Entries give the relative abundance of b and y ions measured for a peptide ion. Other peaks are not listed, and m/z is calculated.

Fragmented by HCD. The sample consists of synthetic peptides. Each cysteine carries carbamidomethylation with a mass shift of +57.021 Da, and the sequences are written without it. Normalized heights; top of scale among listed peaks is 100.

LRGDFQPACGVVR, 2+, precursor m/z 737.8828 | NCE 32
175.119;100 = y1
270.192;26 = b2
430.277;8 = y4
442.241;100 = b4
443.233;31 = b8 2+
589.309;8 = b5
681.341;8 = y12 2+
717.368;58 = b6
758.398;97 = y7
885.458;19 = b8
886.456;32 = y8
1033.525;96 = y9
1102.510;20 = b10
1201.578;7 = b11
1205.573;62 = y11
1300.647;11 = b12

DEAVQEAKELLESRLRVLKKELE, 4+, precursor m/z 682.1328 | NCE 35
148.060;28 = y1
245.077;100 = b2
261.145;14 = y2
316.114;72 = b3
390.187;1 = y3
415.182;9 = b4
457.621;5 = y11 3+
518.282;2 = y4
538.330;1 = y13 3+
543.241;1 = b5
576.024;4 = y14 3+
619.039;1 = y15 3+
623.334;1 = b16 3+
646.377;1 = y5
661.737;3 = y16 3+
685.416;11 = y17 3+
685.928;5 = y11 2+
728.430;21 = y18 3+
771.116;42 = y19 3+
804.139;27 = y20 3+
806.991;1 = y13 2+
827.818;35 = y21 3+
860.157;2 = b22 3+
863.533;3 = y14 2+
928.054;2 = y15 2+
992.102;2 = y16 2+
1027.620;5 = y17 2+
1092.141;5 = y18 2+

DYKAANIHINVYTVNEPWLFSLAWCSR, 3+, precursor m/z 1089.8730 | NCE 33
175.119;13 = y1
262.151;10 = y2
279.098;5 = b2
407.193;4 = b3
422.182;19 = y3
440.211;2 = y7 2+
457.230;13 = b8 2+
478.230;18 = b4
513.772;6 = b9 2+
549.267;6 = b5
570.793;22 = b10 2+
608.261;30 = y4
620.328;20 = b11 2+
679.298;44 = y5
701.859;8 = b12 2+
711.853;5 = y11 2+
752.383;7 = b13 2+
776.394;12 = b7
792.382;25 = y6
801.917;3 = b14 2+
858.939;3 = b15 2+
879.414;68 = y7
913.453;16 = b8
1026.483;100 = y8
1139.567;42 = y9
1140.580;45 = b10
1239.648;15 = b11
1325.646;19 = y10
1402.711;6 = b12
1422.699;80 = y11
1423.719;86 = b24 2+
1551.741;6 = y12
1602.828;5 = b14
1665.784;12 = y13
1716.870;4 = b15
1845.913;5 = b16
1865.900;2 = y15

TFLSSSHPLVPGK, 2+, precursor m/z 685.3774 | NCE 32
147.113;9 = y1
204.134;13 = y2
249.123;40 = b2
301.187;100 = y3
362.207;5 = b3
374.229;1 = y7 2+
400.255;5 = y4
417.745;1 = y8 2+
449.239;2 = b4
461.261;2 = y9 2+
504.777;5 = y10 2+
513.340;1 = y5
535.287;1 = b10 2+
561.319;11 = y11 2+
610.392;17 = y6
623.304;1 = b6
634.854;2 = y12 2+
747.451;3 = y7
760.362;10 = b7
834.483;3 = y8
857.415;2 = b8
921.515;6 = y9
970.499;13 = b9
1008.547;18 = y10
1069.568;26 = b10
1121.631;13 = y11
1223.642;1 = b12
1268.700;1 = y12

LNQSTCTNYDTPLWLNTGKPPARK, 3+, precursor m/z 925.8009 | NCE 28
228.134;26 = b2
284.682;4 = y5 2+
356.193;21 = b3
443.225;7 = b4
471.304;6 = y4
484.785;4 = y9 2+
541.327;7 = y10 2+
544.273;5 = b5
568.357;100 = y5
634.367;15 = y11 2+
739.436;29 = y13 2+
753.473;14 = y7
789.959;23 = y14 2+
847.473;20 = y15 2+
854.521;9 = y8
929.005;20 = y16 2+
968.564;27 = y9
986.026;17 = y17 2+
1036.550;25 = y18 2+
1081.648;22 = y10
1116.565;27 = y19 2+
1167.089;24 = y20 2+
1197.484;3 = b10
1210.605;37 = y21 2+
1267.727;17 = y11
1274.634;10 = y22 2+
1477.864;22 = y13
1578.911;11 = y14

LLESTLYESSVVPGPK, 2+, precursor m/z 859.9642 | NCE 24
147.113;7 = y1
227.175;23 = b2
244.166;6 = y2
301.187;7 = y3
356.218;14 = b3
398.240;100 = y4
443.250;6 = b4
497.308;18 = y5
544.298;14 = b5
596.377;7 = y6
657.382;14 = b6
683.409;12 = y7
746.880;9 = y14 2+
770.441;30 = y8
803.422;8 = y15 2+
820.445;8 = b7
899.483;43 = y9
949.488;14 = b8
1036.520;8 = b9
1062.547;75 = y10
1175.631;29 = y11
1276.678;16 = y12
1363.710;14 = y13
1492.753;9 = y14

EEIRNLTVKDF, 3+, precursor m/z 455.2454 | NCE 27
166.086;96 = y1
254.642;4 = y4 2+
259.092;7 = b2
281.113;14 = y2
305.166;5 = y5 2+
409.208;94 = y3
496.780;41 = y8 2+
508.277;87 = y4
553.322;51 = y9 2+
609.324;100 = y5
617.843;11 = y10 2+
642.321;13 = b5
722.408;6 = y6
755.405;5 = b6
836.451;4 = y7

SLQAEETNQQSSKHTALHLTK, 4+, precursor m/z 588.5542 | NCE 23
147.113;2 = y1
201.123;34 = b2
248.160;2 = y2
329.182;11 = b3
361.245;1 = y3
392.240;1 = y7 2+
400.219;4 = b4
460.769;1 = y8 2+
498.303;1 = y4
529.262;2 = b5
531.622;2 = y14 3+
565.304;6 = y15 3+
568.333;1 = y10 2+
608.318;12 = y16 3+
611.849;4 = y11 2+
651.333;22 = y17 3+
658.304;1 = b6
675.012;95 = y18 3+
675.878;3 = y12 2+
682.425;1 = y6
717.698;100 = y19 3+
739.907;2 = y13 2+
755.393;1 = y20 3+
796.929;3 = y14 2+
847.453;4 = y15 2+
911.974;5 = y16 2+
920.531;1 = y8
976.495;4 = y17 2+
1012.014;1 = y18 2+

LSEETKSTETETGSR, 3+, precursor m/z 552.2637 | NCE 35
175.119;8 = y1
201.123;25 = b2
210.614;2 = y4 2+
262.151;2 = y2
319.172;15 = y3
420.220;42 = y4
459.209;2 = b4
503.240;2 = b9 2+
548.267;15 = y10 2+
549.263;22 = y5
598.791;26 = y11 2+
650.310;33 = y6
663.313;18 = y12 2+
727.834;45 = y13 2+
771.350;100 = y14 2+
779.353;14 = y7
880.401;20 = y8
967.433;54 = y9
1005.474;2 = b9
1095.528;8 = y10
1196.575;5 = y11